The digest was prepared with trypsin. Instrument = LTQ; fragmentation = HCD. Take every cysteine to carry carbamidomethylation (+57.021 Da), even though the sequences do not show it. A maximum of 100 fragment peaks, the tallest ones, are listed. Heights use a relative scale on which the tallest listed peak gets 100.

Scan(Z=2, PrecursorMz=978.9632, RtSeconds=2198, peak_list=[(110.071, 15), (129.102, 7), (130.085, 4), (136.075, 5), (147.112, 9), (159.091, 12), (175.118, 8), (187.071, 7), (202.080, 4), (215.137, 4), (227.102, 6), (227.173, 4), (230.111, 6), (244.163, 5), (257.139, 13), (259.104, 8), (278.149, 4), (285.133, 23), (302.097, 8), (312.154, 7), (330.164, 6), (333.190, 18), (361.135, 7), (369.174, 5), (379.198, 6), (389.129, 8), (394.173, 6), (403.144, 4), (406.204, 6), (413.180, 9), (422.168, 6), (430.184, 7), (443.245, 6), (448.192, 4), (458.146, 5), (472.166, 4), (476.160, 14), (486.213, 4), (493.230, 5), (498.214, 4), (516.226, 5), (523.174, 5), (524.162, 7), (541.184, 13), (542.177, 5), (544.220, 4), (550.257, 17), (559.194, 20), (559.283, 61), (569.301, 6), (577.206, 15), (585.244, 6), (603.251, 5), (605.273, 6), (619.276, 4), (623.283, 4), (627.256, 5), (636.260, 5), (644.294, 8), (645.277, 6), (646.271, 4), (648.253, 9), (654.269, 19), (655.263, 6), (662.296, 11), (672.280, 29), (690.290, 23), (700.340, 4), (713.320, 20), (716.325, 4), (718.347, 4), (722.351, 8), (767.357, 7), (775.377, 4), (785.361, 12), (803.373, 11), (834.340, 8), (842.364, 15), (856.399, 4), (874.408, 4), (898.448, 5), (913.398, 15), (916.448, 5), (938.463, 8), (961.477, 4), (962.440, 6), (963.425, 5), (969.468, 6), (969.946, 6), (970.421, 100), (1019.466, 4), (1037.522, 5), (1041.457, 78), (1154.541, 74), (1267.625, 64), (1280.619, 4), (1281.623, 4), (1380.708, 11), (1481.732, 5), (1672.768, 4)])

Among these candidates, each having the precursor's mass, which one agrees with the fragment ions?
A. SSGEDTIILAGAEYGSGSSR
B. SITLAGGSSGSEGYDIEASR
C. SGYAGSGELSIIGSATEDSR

The answer is A. b and y ion matches: 17 for A, 2 for B and 1 for C.

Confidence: 99%
Identified fragments: y10 = 970.421, y11 = 1041.457, y12 = 1154.541, y13 = 1267.625, b7-H2O = 672.280, b7 = 690.290, y7 = 713.320, b6-H2O = 559.194, y6 = 550.257, y8 = 842.364, y9 = 913.398, b6 = 577.206, b5 = 476.160, b8-H2O = 785.361, b8 = 803.373, a7 = 662.296, y14 = 1380.708, y1 = 175.118, int. SGED = 389.129, int. GED = 302.097, b4 = 361.135, int. DTI-H2O = 312.154, int. GE = 187.071, int. DTI = 330.164, y4 = 406.204, precursor-H2O^2+ = 969.946, int. DTII = 443.245, imm(Y) = 136.075, b9-H2O = 898.448, y5 = 493.230, b5-H2O = 458.146, int. GSG = 202.080, a8 = 775.377, int. GEDT = 403.144, int. TI = 215.137, int. II = 227.173